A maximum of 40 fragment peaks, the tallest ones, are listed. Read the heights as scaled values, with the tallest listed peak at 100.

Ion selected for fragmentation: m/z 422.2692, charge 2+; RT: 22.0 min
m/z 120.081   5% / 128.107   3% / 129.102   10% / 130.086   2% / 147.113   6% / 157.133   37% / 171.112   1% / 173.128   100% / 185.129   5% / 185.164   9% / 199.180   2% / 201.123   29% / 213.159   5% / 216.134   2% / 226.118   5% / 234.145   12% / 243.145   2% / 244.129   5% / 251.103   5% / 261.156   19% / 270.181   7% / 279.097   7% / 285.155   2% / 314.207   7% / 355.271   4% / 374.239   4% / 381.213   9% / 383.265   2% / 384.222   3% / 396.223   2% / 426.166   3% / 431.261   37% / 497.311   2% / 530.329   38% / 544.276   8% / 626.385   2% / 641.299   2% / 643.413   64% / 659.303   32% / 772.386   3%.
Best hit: SIIVGLNK 0.99
Formula: C38H70N10O11 | Mass error: +1.5 ppm | Cleavages seen: 6 of 7 | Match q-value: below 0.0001 | Neutral mass: 842.524 Da
Labelled peaks: y1-H2O at 129.10, y1-NH3 at 130.09, y1 at 147.11, internal-GL at 171.11, a2 at 173.13, internal-IV-CO at 185.16, b2 at 201.12, internal-IV at 213.16, y4^2+ at 216.13, y2-H2O at 243.15, y2-NH3 at 244.13, y2 at 261.16, internal-IVG at 270.18, internal-GLN at 285.16, b3 at 314.21, y3 at 374.24, internal-IIVG at 383.27, internal-VGLN at 384.22, y4 at 431.26, y5 at 530.33, y6-NH3 at 626.39, y6 at 643.41
Probably mixed in: AIDYFSK, charge 2, m/z 422.22; its peaks: b2 at 185.13, y2 at 234.15, y3 at 381.21, y4 at 544.28, y5 at 659.30, y6 at 772.39

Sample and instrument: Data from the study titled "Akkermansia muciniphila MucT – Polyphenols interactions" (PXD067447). The sample comes from Akkermansia muciniphila ATCC BAA-835. Conditions of this sample: strain: MucT (ATCC BAA-835); material: cells; medium: basal medium; treatment: vehicle control; time: 21 h. Proteins were subjected to digestion with trypsin. The mass spectrometer used was Orbitrap Exploris 480, with HCD as the fragmentation method.